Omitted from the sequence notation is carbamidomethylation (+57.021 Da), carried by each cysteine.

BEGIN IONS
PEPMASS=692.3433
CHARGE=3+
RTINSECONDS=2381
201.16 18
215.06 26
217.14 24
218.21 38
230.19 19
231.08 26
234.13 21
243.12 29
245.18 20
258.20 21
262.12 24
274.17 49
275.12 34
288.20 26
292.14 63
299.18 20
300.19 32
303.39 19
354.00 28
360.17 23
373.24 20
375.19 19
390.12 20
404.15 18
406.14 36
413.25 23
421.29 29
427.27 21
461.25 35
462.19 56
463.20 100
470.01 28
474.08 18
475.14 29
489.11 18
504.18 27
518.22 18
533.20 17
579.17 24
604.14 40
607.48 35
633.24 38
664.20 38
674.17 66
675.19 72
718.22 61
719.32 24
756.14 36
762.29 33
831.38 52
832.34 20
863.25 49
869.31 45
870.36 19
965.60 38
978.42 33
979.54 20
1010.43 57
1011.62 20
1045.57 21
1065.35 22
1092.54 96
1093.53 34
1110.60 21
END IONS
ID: LEAM[+15.9949]THGIPVFTEEETVR [0.99]
Explained intensity: 27% | Bond coverage: 11 of 17 | Precursor neutral mass: 2074.008 Da | Order not shown by the fragments: L1-E2, A3-M4, T5-G7, P9-V10, V17-R18
Assigned peaks:
215.06  a2+
243.12  b2+
274.17  y2+
375.19  y3+
461.25  b4+
504.18  y4+
533.20  b10++
604.14  y10++
633.24  y5+
756.14  b7+
762.29  y6+
863.25  y7+
869.31  b8+
870.36  b8+ isotope
1010.43  y8+
1011.62  y8+ isotope
1065.35  b10+

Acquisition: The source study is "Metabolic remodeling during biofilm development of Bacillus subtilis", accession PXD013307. Source species: Bacillus subtilis subsp. subtilis NCIB 3610 = ATCC 6051 = DSM 10. The proteins underwent trypsin digestion. Fragment ions were generated by HCD. Fragment masses are of low resolution, good to about 0.5 m/z.